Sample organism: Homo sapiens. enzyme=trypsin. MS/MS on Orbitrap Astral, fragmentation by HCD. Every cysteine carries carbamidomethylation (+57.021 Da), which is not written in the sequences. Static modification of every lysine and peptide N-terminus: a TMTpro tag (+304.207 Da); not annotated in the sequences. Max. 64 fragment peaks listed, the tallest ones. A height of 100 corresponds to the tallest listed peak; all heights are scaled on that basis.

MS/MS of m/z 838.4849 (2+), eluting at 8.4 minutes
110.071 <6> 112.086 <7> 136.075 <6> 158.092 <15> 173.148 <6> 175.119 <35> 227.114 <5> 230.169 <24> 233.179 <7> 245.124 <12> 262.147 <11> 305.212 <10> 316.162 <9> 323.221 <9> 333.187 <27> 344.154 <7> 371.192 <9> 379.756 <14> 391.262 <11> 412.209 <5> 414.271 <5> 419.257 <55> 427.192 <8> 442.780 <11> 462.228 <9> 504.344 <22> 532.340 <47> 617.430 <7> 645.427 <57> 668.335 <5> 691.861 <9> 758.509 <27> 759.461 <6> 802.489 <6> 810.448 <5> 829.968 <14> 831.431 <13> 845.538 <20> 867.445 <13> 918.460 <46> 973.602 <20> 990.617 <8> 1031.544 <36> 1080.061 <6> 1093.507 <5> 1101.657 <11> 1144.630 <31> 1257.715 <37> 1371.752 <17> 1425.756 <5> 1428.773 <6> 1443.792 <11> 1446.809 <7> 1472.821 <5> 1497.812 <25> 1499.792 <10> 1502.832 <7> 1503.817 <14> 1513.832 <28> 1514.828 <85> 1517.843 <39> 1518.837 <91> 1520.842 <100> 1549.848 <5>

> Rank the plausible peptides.
- NLLLSGAQLEASR - 99%

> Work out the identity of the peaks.
imm R-NH3 = 112.09 | y1-NH3 = 158.09 | y1 = 175.12 | y2-NH3 = 245.12 | y2 = 262.15 | whole tag = 305.21 | y3-NH3 = 316.16 | y3 = 333.19 | int SGAQ = 344.15 | int QLE = 371.19 | a1 = 391.26 | b1 = 419.26 | y4 = 462.23 | a2 = 504.34 | b2 = 532.34 | a3 = 617.43 | b3 = 645.43 | b4 = 758.51 | precursor-NH3^2 = 829.97 | y8 = 831.43 | b5 = 845.54 | y9 = 918.46 | b7 = 973.60 | y10 = 1031.54 | b8 = 1101.66 | y11 = 1144.63 | y12 = 1257.72

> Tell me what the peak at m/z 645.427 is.
m/z 645.427: b3, the first 3 residues (NLL), charge 1+.

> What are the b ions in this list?
b1, b2, b3, b4, b5, b7 and b8.

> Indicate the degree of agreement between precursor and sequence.
The deviation from the calculated m/z of 838.4867 is -2.2 ppm.